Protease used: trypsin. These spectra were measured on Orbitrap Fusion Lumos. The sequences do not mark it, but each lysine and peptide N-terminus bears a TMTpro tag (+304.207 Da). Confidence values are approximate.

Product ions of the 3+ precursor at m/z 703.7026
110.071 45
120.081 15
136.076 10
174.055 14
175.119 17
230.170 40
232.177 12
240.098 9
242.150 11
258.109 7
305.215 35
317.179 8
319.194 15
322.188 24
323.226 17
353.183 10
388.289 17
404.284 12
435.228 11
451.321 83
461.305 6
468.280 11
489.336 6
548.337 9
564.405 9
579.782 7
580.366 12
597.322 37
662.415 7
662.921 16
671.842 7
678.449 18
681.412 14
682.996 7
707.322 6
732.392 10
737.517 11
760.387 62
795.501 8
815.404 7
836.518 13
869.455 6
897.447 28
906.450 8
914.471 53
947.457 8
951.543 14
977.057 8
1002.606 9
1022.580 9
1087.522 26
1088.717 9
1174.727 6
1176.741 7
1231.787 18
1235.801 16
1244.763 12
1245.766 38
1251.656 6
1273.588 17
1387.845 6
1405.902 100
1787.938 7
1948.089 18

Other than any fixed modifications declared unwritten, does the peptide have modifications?
Yes. What should be reported: oxidation to kynurenine on W5.

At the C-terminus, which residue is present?
Lysine, i.e. K.

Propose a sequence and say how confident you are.
YEYHW[Trp->Kynurenin]ADGTNIK 90%

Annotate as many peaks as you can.
  110.07 immonium H
  136.08 immonium Y
  305.22 tag ion
  451.32 y1
  468.28 b1
  564.41 y2
  579.78 b6++
  597.32 b2
  678.45 y3
  707.32 b9-H2O++
  732.39 a3
  760.39 b3
  836.52 y5
  869.46 a4
  897.45 b4
  951.54 y6
  1022.58 y7
  1087.52 b5
  1273.59 b7

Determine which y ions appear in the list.
y1, y2, y3, y5, y6 and y7.